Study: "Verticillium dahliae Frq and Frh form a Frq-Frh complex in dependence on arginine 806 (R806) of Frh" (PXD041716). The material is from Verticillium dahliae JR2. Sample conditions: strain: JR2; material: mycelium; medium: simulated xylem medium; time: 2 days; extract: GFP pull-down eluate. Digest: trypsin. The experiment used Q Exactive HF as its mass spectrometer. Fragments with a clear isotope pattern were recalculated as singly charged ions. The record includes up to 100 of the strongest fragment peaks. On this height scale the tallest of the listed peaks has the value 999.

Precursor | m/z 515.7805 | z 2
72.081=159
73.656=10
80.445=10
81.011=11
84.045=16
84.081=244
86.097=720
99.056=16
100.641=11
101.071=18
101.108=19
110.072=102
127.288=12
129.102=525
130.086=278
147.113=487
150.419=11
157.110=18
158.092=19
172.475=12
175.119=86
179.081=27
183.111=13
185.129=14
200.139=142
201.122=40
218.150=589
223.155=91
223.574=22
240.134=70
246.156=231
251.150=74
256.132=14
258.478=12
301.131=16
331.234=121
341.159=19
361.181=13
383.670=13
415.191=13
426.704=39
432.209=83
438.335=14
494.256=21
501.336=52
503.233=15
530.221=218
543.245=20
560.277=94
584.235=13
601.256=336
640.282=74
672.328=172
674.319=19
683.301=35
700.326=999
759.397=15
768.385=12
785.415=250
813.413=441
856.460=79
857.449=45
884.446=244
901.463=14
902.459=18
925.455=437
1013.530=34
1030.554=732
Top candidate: REEDAVIAK, probability 0.99
Mods: none | Formula: C43H75N13O16 | Share of listed intensity explained: 78% | Bond coverage: 6 of 8 | Protein: HAD-superfamily hydrolase (BJF96_g6066, A0A2J8D7C1) | Measured neutral mass: 1029.546 Da
Fragment assignments: 147.113 y1+, 218.150 y2+, 331.234 y3+, 501.336 y5+, 415.191 b3+, 530.221 b4+, 601.256 b5+, 301.131 b5++, 700.326 b6+, 813.413 b7+, 884.446 b8+, 129.102 y1-H2O+, 130.086 y1-NH3+, 200.139 y2-H2O+, 201.122 y2-NH3+, 584.235 b5-NH3+, 683.301 b6-NH3+, 672.328 a6+, 785.415 a7+, 1030.554 parent+, 185.129 int IA, 72.081 imm. V, 84.045 imm. E-H2O, 84.081 imm. K-NH3, 86.097 imm. L/I, 101.108 imm. K